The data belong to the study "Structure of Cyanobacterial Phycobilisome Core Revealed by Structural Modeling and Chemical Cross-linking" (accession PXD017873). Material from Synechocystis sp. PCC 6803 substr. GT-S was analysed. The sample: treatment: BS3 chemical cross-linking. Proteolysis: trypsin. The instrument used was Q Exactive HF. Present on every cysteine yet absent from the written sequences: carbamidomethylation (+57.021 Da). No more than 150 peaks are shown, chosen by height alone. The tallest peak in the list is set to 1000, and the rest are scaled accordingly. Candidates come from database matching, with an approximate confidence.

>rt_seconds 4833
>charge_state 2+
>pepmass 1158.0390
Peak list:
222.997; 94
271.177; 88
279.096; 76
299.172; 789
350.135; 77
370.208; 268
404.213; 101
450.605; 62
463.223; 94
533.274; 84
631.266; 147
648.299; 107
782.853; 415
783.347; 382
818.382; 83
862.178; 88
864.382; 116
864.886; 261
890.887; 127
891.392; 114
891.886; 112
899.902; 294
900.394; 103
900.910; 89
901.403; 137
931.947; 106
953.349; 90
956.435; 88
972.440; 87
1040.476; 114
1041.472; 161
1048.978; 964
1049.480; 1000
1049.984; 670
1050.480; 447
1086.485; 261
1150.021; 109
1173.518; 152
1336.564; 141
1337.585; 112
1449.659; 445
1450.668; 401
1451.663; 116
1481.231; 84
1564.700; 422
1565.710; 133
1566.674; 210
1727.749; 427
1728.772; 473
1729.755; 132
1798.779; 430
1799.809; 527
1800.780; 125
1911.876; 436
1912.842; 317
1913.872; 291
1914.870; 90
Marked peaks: 404.213 -> y4 | 901.403 -> b9 | 972.440 -> b10 | 1086.485 -> b11 | 1173.518 -> b12 | 1336.564 -> b13 | 1449.659 -> b14 | 1564.700 -> b15 | 782.853 -> b15^2+ | 1727.749 -> b16 | 864.382 -> b16^2+ | 1798.779 -> b17 | 899.902 -> b17^2+ | 1911.876 -> b18 | 956.435 -> b18^2+ | 1048.978 -> b20^2+ | 890.887 -> b17-H2O^2+ | 1040.476 -> b20-NH3^2+ | 279.096 -> internal DY | 299.172 -> internal AIN | 350.135 -> internal DYA | 370.208 -> internal AINA | 463.223 -> internal LDYA | 891.392 -> b17-H2O^2+ isotope | 891.886 -> b17-H2O^2+ 2nd isotope | 1049.480 -> b20^2+ isotope | 1049.984 -> b20^2+ 2nd isotope | 1050.480 -> b20^2+ 3rd isotope | 1450.668 -> b14 isotope | 1451.663 -> b14 2nd isotope | 1565.710 -> b15 isotope
Match: GLSGDARDEANSYLDYAINALS
Assignment confidence: 99%
Molecular formula: C98H151N27O38; Precursor error: -3.4 ppm; Cleavages seen: 11 of 21; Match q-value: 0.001; From protein: C-phycocyanin alpha subunit (cpcA, Q54715); Residues: 141-162; Species: Synechocystis sp.; Order taken from the database: G1-E9, N19-A20, L21-S22